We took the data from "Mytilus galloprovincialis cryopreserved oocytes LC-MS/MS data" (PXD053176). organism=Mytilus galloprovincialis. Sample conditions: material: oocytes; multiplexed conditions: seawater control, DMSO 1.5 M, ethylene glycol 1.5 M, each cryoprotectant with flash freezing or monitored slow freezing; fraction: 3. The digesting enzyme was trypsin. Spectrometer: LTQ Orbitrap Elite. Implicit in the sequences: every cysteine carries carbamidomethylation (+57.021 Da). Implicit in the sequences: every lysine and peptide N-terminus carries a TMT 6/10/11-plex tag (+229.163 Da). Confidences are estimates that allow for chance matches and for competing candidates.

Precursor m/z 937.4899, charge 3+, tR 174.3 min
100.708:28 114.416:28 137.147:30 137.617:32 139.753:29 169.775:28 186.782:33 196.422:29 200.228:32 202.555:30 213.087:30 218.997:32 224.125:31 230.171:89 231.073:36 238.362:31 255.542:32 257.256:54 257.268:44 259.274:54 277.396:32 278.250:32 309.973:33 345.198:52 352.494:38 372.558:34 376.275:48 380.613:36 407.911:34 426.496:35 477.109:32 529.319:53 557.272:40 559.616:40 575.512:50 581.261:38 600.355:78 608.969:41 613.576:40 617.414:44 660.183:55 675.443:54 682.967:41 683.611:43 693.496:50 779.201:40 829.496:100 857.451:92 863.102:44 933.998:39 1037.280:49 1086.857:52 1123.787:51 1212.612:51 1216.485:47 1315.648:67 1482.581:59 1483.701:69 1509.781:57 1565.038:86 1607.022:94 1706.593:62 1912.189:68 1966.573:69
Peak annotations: y1 +K (376.275) | y3 +QI (617.414) | y5 +PD (829.496) | b1 +N[Deamidated] (345.198) | b3 +AL (529.319) | b4 +A (600.355) | b6 +QE (857.451) | b10 (1315.648) | cleaved tag (230.171)
First choice: N[Deamidated]ALAQETEVELYNEFPDQIK - moderate